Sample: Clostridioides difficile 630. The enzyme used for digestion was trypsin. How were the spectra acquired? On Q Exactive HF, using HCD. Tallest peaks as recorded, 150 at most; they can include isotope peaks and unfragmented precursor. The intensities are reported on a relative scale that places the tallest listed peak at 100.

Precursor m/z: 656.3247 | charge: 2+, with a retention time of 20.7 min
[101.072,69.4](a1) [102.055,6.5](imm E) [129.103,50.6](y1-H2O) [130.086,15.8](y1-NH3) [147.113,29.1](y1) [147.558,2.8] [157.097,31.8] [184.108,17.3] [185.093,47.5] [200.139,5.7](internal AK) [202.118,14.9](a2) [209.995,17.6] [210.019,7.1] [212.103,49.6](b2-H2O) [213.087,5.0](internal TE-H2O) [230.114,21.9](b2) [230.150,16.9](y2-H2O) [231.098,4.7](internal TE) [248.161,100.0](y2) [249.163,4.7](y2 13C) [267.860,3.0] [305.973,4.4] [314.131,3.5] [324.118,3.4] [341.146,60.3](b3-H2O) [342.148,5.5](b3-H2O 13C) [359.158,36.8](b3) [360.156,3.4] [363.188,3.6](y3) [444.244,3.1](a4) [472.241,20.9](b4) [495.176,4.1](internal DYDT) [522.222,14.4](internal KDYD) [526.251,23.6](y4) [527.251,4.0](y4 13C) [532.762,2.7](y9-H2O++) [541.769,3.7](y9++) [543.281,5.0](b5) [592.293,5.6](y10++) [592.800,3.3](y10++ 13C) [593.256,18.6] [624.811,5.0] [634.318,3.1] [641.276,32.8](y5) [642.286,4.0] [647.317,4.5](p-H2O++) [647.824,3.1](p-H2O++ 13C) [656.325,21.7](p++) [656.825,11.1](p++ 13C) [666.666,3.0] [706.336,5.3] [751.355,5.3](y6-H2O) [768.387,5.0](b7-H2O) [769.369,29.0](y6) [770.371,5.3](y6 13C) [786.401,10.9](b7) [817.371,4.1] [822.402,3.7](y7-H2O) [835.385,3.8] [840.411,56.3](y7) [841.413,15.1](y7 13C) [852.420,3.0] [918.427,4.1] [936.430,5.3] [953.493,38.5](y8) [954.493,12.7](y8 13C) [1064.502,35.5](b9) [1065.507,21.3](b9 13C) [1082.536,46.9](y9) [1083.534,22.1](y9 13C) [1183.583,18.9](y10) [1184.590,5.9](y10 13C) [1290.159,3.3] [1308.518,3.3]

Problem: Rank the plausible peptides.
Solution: [Carbamidomethyl]-ATEIAKDYDTK
Confidence in the match: 90%

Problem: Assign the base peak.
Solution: At m/z 248.161: y2, corresponding to the last 2 residues (TK), charge 1+.

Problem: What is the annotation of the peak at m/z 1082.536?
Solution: At m/z 1082.536: y9, corresponding to the last 9 residues (EIAKDYDTK), charge 1+.

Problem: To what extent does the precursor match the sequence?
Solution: Compared with the calculated m/z (656.3250), the error amounts to -0.4 ppm.